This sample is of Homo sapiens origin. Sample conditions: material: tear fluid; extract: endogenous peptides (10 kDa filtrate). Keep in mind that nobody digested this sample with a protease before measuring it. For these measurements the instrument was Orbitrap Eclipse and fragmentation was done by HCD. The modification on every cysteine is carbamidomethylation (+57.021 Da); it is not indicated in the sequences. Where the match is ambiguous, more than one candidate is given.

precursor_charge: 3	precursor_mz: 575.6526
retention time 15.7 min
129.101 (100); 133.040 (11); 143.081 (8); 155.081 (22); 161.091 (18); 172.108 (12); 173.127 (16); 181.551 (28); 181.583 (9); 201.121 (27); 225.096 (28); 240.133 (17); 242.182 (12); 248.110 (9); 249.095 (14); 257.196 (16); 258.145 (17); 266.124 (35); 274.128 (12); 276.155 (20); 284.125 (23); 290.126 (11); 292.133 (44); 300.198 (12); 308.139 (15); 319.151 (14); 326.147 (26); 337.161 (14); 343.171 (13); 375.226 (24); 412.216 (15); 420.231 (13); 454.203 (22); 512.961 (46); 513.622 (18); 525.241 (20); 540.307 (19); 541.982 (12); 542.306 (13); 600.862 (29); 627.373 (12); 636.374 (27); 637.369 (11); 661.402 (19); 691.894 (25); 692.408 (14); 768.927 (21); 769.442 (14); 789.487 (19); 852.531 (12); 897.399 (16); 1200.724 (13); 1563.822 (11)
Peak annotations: y2 at 292.133 | y3 at 420.231 | y5 at 661.402 | y6 at 789.487 | y10 at 1200.724 | y10++ at 600.862 | y11++ at 636.374 | y13++ at 768.927 | y13+++ at 512.961 | b3 at 326.147 | b4 at 454.203 | b5 at 525.241 | y11-H2O++ at 627.373 | y12-NH3++ at 691.894 | b3-H2O at 308.139 | a2 at 161.091 | internal-PGE at 284.125 | internal-HQA at 337.161 | internal-PGEK at 412.216
Rank 1: TSHQAPGEKKKLKCL
Est. probability: 0.99
Mods: only the fixed ones
Chemical formula: C74H129N23O22S
Share of listed intensity explained: 40%
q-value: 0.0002
Protein's organism: Homo sapiens
Measured neutral mass: 1723.936 Da
Order not shown by the fragments: T1-S2, P6-K9, K11-L12, C14-L15